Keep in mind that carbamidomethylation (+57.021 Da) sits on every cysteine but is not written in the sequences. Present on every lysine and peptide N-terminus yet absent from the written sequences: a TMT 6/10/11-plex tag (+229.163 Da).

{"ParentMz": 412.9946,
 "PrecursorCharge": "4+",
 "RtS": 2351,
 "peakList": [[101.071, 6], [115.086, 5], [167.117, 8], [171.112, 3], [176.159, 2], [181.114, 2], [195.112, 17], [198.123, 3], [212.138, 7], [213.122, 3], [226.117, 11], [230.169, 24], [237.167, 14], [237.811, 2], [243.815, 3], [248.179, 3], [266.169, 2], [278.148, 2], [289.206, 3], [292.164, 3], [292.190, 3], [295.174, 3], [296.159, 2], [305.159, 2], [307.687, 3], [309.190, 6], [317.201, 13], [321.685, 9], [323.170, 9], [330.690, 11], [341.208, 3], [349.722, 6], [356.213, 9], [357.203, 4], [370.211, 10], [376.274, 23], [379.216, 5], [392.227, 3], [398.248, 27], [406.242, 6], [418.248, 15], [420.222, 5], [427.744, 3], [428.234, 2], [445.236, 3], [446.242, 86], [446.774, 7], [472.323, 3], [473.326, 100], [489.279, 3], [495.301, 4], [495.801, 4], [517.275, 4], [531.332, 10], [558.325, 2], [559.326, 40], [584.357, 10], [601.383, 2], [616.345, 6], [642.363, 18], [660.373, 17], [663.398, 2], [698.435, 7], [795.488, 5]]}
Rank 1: SEITPPPPQPK, 99%
Theoretical neutral mass: 1647.9602 Da
Error: -6.6 ppm
Matched intensity: 80%
Fragment ions: [(473.33, "y2"), (446.24, "b2"), (559.33, "b3"), (398.25, "y5++"), (230.17, "intact tag"), (376.27, "y1"), (642.36, "b4-H2O"), (660.37, "b4"), (195.11, "int. PP"), (418.25, "a2"), (237.17, "y2++"), (317.20, "b1"), (226.12, "int. PQ"), (531.33, "a3"), (584.36, "y3-NH3"), (323.17, "int. PPQ"), (167.12, "int. PP-CO"), (446.77, "y6++"), (698.44, "y4"), (101.07, "imm. Q"), (349.72, "y4++"), (795.49, "y5"), (420.22, "int. PPPQ"), (495.80, "y7++ M+1"), (495.30, "y7++"), (517.28, "int. PPPPQ"), (292.16, "int. PPP"), (341.21, "y4-NH3++"), (198.12, "int. PQ-CO"), (289.21, "a1"), (601.38, "y3"), (428.23, "b2-H2O"), (278.15, "int. TPP-H2O"), (296.16, "int. TPP")]

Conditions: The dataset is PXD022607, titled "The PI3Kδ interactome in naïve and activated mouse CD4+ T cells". The origin of the sample is Mus musculus. Recorded for this sample: material: CD4+ T cell blasts; extract: streptavidin affinity purification; mixed: p110δ-AviTag vs control pull-down, unstimulated vs TCR-stimulated. The digest was prepared with trypsin. Which instrument and fragmentation? Q Exactive Plus and HCD.